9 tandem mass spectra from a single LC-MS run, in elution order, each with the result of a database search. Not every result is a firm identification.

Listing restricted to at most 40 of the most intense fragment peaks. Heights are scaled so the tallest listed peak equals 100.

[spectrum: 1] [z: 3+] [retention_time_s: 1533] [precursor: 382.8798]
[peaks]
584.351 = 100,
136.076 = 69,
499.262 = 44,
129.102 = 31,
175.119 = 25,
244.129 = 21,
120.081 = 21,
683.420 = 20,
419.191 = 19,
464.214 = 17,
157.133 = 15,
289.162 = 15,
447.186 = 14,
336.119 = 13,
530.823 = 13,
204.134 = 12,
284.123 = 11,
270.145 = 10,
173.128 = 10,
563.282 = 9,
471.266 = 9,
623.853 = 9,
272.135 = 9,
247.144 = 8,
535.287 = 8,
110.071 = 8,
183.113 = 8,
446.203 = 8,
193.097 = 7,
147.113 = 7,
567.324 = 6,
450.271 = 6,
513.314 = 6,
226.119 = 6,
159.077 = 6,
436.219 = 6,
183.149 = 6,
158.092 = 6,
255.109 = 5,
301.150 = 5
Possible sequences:
1. KDGYVLS[Dehydrated]LNR (0.85)
2. anything else (0.15)
Precursor mass error: -1.5 ppm
Stretches of unproven order: K1-D2, S7-L8
Assignments: immonium Y = 136.08 | y(1)-NH3 = 158.09 | y(1) = 175.12 | int(LS[Dehydrated]) = 183.11 | b(2)-H2O = 226.12 | b(2) = 244.13 | y(2)-NH3 = 272.14 | b(3)-NH3 = 284.12 | y(2) = 289.16 | b(3) = 301.15 | int(DGY) = 336.12 | a(4) = 436.22 | b(4)-H2O = 446.20 | b(4)-NH3 = 447.19 | b(4) = 464.21 | y(4) = 471.27 | a(5) = 535.29 | b(5) = 563.28 | y(5)-NH3 = 567.32 | y(5) = 584.35 | y(6) = 683.42

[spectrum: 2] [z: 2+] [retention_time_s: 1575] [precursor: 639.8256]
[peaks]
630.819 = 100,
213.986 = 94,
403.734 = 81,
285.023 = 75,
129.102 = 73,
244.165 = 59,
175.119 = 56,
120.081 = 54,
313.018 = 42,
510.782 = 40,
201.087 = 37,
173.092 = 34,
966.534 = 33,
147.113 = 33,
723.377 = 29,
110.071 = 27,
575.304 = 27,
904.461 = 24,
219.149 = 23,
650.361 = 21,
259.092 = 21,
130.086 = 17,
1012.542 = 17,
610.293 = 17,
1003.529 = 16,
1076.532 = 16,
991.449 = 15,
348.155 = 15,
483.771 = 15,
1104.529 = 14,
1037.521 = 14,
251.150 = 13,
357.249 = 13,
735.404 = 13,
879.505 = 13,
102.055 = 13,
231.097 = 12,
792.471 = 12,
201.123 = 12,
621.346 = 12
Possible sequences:
1. EEVDRFSQLR (0.99)
Precursor mass error: +0.2 ppm
Stretches of unproven order: V3-D4, F6-Q8
Assignments: a(1) = 102.06 | immonium F = 120.08 | y(1) = 175.12 | a(2) = 231.10 | b(2) = 259.09 | y(6) 2+ = 403.73 | y(8) 2+ = 510.78 | y(9) 2+ = 575.30 | precursor-H2O 2+ = 630.82 | y(5) = 650.36 | y(7)-NH3 = 904.46 | b(8) = 991.45 | y(8)-NH3 = 1003.53 | a(9) = 1076.53 | b(9) = 1104.53

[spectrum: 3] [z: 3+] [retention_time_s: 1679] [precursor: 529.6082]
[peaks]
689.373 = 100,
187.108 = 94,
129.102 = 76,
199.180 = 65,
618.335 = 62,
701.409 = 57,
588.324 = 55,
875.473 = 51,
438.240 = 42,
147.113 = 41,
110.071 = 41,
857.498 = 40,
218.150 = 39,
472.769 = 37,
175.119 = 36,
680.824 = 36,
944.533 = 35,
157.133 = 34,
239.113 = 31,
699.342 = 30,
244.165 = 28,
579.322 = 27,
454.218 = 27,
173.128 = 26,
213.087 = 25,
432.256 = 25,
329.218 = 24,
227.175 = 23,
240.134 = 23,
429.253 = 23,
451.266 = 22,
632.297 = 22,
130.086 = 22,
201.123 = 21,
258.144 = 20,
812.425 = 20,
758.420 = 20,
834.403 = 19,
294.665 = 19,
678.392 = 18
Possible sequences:
1. ILPDEGKMQDLEAK (0.90)
Precursor mass error: +0.4 ppm
Stretches of unproven order: D4-K7, M8-E12
Assignments: y(1)-H2O = 129.10 | y(1)-NH3 = 130.09 | y(1) = 147.11 | a(2) = 199.18 | y(2)-NH3 = 201.12 | y(2) = 218.15 | b(2) = 227.18 | y(12) 3+ = 454.22 | y(11) 2+ = 632.30 | y(12) 2+ = 680.82 | y(7) = 834.40

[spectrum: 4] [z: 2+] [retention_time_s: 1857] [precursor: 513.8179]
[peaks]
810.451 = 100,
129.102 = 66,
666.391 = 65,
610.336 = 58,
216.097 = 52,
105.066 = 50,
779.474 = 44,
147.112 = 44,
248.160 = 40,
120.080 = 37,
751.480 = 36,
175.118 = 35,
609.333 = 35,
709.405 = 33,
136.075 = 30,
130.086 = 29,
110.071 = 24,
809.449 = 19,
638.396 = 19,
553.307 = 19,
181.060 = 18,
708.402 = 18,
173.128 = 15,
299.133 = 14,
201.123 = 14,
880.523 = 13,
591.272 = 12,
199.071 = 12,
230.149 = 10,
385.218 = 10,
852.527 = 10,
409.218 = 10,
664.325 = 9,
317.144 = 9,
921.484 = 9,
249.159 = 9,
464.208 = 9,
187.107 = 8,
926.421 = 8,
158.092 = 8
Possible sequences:
1. LS[Formyl]RPAIITK (0.40)
2. [Formyl]-LSRPAIITK (0.35)
3. anything else (0.25)
Same sequence; the site is what is uncertain.
Assignments under the best match: y(1)-H2O = 129.10 | y(1)-NH3 = 130.09 | y(1) = 147.11 | a(2) = 201.12 | y(2)-H2O = 230.15 | y(2) = 248.16 | b(3) = 385.22 | b(5) = 553.31 | a(6) = 638.40 | b(6) = 666.39 | a(7) = 751.48 | b(7) = 779.47 | a(8) = 852.53 | b(8) = 880.52

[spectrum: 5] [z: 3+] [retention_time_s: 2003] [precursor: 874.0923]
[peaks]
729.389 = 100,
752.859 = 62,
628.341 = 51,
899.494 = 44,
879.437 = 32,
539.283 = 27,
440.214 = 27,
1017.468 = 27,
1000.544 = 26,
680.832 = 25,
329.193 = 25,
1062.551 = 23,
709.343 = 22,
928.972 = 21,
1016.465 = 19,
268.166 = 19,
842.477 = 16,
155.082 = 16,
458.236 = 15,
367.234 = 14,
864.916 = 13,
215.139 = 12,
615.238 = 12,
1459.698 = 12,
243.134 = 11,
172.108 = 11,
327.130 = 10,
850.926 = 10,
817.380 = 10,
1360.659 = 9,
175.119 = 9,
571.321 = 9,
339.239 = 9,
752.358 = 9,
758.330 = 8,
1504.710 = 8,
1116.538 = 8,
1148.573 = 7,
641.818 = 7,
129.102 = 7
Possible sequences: no reliable match

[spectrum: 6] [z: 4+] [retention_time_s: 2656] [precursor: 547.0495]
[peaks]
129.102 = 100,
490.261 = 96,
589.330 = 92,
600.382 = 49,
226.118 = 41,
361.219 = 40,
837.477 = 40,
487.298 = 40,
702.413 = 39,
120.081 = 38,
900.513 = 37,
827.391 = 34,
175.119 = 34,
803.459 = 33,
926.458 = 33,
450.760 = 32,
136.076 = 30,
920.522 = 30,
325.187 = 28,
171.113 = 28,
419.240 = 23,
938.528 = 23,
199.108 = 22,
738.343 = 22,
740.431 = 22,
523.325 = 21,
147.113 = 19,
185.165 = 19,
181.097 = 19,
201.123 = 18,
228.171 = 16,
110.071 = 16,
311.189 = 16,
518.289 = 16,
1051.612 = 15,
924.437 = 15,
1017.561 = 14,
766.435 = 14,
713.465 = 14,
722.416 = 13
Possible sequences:
1. RHPVLYAPTILSVAN[Deamidated]QYNK (0.45)
2. RHPVLYAPTILSVANQYN[Deamidated]K (0.30)
3. RHPVLYAPTILSVANQ[Deamidated]YNK (0.10)
Same sequence; the site is what is uncertain.
Assignments under the best match: immonium H = 110.07 | y(1)-H2O = 129.10 | immonium Y = 136.08 | y(1) = 147.11 | b(7) 2+ = 419.24 | b(9) 2+ = 518.29 | y(6) = 738.34 | b(6) = 766.44 | b(7) = 837.48 | y(8) = 924.44 | b(9)-H2O = 1017.56

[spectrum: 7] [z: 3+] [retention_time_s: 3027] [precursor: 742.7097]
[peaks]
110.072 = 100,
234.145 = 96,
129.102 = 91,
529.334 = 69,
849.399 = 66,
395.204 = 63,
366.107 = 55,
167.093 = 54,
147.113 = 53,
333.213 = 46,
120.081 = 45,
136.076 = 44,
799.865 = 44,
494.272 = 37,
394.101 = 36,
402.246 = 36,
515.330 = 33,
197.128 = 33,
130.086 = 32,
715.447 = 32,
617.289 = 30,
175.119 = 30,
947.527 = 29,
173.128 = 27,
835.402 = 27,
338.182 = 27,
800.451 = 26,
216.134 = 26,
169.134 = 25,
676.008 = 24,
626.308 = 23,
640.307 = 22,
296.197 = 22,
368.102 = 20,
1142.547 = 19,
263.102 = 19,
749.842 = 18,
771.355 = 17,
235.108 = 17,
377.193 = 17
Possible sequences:
1. SLH[Carbamidomethyl]VLDTFDGHFDGVPVVSK (0.70)
2. anything else (0.30)
Assignments: immonium H = 110.07 | immonium F = 120.08 | y(1)-H2O = 129.10 | y(1)-NH3 = 130.09 | y(1) = 147.11 | int(VP-CO) = 169.13 | a(2) = 173.13 | int(VP) = 197.13 | y(2)-H2O = 216.13 | y(2) = 234.15 | int(FD-CO) = 235.11 | int(FD) = 263.10 | int(VPV) = 296.20 | y(3) = 333.21 | b(3)-H2O = 377.19 | b(3) = 395.20 | b(4) = 494.27 | y(5) = 529.33 | b(11) 2+ = 640.31 | y(18) 3+ = 676.01 | b(13) 2+ = 771.36 | b(14) 2+ = 799.87 | y(8) = 800.45 | b(15) 2+ = 849.40 | y(9) = 947.53 | b(10) = 1142.55

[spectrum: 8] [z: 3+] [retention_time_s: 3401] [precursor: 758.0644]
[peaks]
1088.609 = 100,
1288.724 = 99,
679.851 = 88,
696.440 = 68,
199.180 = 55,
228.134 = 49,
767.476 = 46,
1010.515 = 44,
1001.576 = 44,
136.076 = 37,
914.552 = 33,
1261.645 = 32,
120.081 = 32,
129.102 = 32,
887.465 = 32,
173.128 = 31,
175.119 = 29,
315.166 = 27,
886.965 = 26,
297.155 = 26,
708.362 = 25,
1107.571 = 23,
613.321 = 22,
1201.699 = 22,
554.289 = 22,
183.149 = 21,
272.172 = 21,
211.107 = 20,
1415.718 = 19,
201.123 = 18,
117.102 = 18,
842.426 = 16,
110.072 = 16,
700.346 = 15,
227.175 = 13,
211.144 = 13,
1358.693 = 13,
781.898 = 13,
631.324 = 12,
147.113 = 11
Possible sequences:
1. ILMAAMC[Carbamidomethyl]VALLSGLQ[Deamidated]AQDLPR (0.20)
2. ILMAAMC[Carbamidomethyl]VALLSGLQAQ[Deamidated]DLPR (0.15)
3. anything else (0.65)
Same sequence; the site is what is uncertain.
Assignments under the best match: y(1) = 175.12 | a(2) = 199.18 | b(2) = 227.18 | y(2) = 272.17 | b(6)-H2O = 613.32 | b(6) = 631.32 | y(16) 2+ = 886.97 | y(16) 2+ 13C = 887.47

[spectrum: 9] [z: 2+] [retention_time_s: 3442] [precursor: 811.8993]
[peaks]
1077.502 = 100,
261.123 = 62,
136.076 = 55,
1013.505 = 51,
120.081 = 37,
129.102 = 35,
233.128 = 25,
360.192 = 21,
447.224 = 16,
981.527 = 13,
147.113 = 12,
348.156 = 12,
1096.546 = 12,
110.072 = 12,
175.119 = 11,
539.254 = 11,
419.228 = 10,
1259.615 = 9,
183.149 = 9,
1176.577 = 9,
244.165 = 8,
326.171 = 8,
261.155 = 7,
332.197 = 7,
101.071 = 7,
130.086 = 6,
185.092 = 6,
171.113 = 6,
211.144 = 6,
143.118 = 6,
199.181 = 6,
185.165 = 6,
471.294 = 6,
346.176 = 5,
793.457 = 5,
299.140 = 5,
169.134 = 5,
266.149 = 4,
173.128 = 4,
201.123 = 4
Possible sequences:
1. VSPYVPWIEETM[Oxidation]R (0.25)
2. VSPYVPW[Oxidation]IEETMR (0.10)
3. LSYYDGMIQLTYR (0.05)
4. anything else (0.60)
Assignments under the best match: immonium Y = 136.08 | y(1) = 175.12 | b(3)-H2O = 266.15 | int(SPY) = 348.16 | int(PYV) = 360.19 | a(4) = 419.23 | b(4) = 447.22 | y(8) 2+ = 539.25 | y(8)-CH4SO = 1013.51 | y(8) = 1077.50 | y(9) = 1176.58

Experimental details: Digested with trypsin. Instrument: Q Exactive HF-X.